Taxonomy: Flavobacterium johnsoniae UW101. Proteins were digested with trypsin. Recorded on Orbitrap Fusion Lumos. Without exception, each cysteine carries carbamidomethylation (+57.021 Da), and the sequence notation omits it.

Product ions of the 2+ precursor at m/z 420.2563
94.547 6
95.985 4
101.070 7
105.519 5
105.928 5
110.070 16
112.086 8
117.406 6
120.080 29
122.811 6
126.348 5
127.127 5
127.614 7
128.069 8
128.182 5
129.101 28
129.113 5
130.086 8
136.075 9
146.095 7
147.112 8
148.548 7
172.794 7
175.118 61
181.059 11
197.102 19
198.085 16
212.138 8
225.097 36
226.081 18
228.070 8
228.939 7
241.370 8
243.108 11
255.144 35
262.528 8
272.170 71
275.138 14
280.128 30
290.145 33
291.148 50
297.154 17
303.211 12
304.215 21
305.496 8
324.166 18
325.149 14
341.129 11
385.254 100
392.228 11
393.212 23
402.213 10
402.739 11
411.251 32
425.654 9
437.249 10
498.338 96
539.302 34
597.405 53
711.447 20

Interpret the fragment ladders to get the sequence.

Neutral mass 838.498 Da (precursor m/z 420.2563, 2+).

y ladder from the C-terminus, baseline water + proton = 19.018:
y1 175.118: +156.100 = R
y2 272.170: +97.052 = P
y3 385.254: +113.084 = L/I
y4 498.338: +113.084 = L/I
y5 597.405: +99.067 = V
y6 711.447: +114.042 = N
Between the last y ion and the whole peptide (MH+): 128.06 = Q

Peptide: QNVIIPR | calculated mass: 838.502 Da. Caveat: nothing in these steps tells L from I.

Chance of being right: 99%
Assignments:
y1+: 175.118
y2+: 272.170
y3+: 385.254
y4+: 498.338
y5+: 597.405
y6+: 711.447
b2+: 243.108
y2-NH3+: 255.144
b2-H2O+: 225.097
b2-NH3+: 226.081
b3-H2O+: 324.166
b3-NH3+: 325.149
b4-H2O+: 437.249
a1+: 101.070
prec-H2O++: 411.251
imm R-NH3: 112.086
imm R: 129.113